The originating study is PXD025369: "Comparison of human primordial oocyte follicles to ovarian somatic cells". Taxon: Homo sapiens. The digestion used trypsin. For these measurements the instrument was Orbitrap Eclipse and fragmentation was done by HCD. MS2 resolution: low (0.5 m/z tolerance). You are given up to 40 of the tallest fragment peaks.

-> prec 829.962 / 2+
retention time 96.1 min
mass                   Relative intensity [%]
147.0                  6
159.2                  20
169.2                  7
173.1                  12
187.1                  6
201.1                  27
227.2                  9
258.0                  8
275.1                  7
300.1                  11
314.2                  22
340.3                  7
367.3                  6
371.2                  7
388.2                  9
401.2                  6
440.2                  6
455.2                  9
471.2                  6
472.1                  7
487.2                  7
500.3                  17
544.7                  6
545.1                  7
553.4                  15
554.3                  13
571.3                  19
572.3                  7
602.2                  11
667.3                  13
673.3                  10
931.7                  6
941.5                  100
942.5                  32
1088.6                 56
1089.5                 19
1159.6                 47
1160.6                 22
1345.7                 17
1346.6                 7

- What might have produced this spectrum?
  SLLWAFPLEDVLQK (0.99)

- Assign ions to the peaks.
  147.0,y1
275.1,y2
388.2,y3
487.2,y4
602.2,y5
941.5,y8
471.2,y8++
1088.6,y9
544.7,y9++
1159.6,y10
1345.7,y11
673.3,y11++
201.1,b2
314.2,b3
500.3,b4
571.3,b5
371.2,y3-NH3
553.4,b5-H2O
173.1,a2
159.2,immonium W
572.3,b5 isotope
942.5,y8 isotope
1089.5,y9 isotope
1160.6,y10 isotope
1346.6,y11 isotope